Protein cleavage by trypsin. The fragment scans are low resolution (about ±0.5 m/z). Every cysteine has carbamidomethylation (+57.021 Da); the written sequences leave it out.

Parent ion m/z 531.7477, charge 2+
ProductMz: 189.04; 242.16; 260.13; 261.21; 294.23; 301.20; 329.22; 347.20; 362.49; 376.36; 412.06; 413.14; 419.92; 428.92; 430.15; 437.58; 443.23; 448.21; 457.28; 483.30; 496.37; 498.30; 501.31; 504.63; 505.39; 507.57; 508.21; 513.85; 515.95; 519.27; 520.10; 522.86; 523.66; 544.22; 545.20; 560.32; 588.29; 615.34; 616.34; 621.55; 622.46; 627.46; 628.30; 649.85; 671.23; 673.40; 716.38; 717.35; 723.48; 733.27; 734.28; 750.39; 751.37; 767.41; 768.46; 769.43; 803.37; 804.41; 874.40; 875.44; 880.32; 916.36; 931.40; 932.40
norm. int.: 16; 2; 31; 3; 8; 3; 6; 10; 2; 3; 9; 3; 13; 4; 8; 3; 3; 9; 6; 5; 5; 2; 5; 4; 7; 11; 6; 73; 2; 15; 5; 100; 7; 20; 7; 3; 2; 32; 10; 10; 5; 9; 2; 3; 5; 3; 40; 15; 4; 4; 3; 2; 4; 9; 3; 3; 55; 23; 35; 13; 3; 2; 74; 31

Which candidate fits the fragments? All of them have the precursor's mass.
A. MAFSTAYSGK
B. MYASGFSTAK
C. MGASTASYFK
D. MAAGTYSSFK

Best fit: C
b and y ions matched in the spectrum: 3 for A, 3 for B, 16 for C and 4 for D.

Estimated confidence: 0.99
Peak assignments: b2 at 189.04, b3-18 at 242.16, b3 at 260.13, y2 at 294.23, b4-18 at 329.22, b4 at 347.20, b5-18 at 430.15, b5 at 448.21, y3 at 457.28, b6-18 at 501.31, b6 at 519.27, b6 13C at 520.10, parent-18^2 at 522.86, y4 at 544.22, y4 13C at 545.20, b7-18 at 588.29, y5 at 615.34, y5 13C at 616.34, y6 at 716.38, y6 13C at 717.35, b8-18 at 751.37, y7 at 803.37, y7 13C at 804.41, y8 at 874.40, y8 13C at 875.44, b9 at 916.36, y9 at 931.40, y9 13C at 932.40